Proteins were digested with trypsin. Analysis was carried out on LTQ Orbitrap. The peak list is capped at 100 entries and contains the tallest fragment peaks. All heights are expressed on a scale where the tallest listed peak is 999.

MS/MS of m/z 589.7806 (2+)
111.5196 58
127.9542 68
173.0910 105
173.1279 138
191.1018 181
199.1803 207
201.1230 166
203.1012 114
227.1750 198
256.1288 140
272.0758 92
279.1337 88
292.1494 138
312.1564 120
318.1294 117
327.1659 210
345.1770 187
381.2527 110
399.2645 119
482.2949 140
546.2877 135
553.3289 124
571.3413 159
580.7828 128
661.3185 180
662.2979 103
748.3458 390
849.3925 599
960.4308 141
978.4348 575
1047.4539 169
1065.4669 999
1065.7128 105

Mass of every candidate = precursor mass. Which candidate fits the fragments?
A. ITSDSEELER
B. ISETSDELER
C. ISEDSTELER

Option: B; peptide: ISETSDELER. The b and y ions that match come to 2 for A, 7 for B and 5 for C.

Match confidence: firm
Identified fragments: 1065.4669 y9, 849.3925 y7, 978.4348 y8, 748.3458 y6, 661.3185 y5, 1047.4539 y9-H2O, 201.1230 b2, 960.4308 y8-H2O, 173.1279 a2, 546.2877 y4, 312.1564 b3-H2O, 318.1294 int(SET)